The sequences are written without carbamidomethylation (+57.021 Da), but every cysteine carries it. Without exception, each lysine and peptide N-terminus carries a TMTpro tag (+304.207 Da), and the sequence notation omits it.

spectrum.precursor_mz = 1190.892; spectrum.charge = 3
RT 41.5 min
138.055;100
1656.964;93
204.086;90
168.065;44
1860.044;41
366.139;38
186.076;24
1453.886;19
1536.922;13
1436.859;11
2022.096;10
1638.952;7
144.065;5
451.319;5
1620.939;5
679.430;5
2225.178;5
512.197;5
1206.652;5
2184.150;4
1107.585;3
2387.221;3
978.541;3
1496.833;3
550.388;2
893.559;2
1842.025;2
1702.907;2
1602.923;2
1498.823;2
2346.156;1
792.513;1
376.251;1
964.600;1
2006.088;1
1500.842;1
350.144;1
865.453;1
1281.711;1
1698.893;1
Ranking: {"ANATIEVK, glycosylated (about 2117 Da of glycan, composition uncertain)": 0.90}
Fragment annotation:
y(1)	451.32
y(2)	550.39
y(3)	679.43
y(4)	792.51
y(5)	893.56
y(6)	964.60
b(1)	376.25
oxonium HexNAc fragment	138.06
oxonium HexNAc fragment	144.07
oxonium HexNAc-2H2O	168.07
oxonium HexNAc-H2O	186.08
oxonium HexNAc	204.09
oxonium HexHexNAc	366.14
Y0	1453.89
Y1	1656.96
Y2	1860.04
Y3	2022.10
Y4	2184.15

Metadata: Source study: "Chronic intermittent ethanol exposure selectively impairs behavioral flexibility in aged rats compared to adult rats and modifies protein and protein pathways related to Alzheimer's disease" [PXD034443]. Sample origin: Rattus norvegicus. Conditions of this sample: material: hippocampus; time: aged (70 weeks old at start); tmt mix: ethanol gavage and water gavage rats; fraction: 22. Enzyme: trypsin. Which instrument? Q Exactive HF.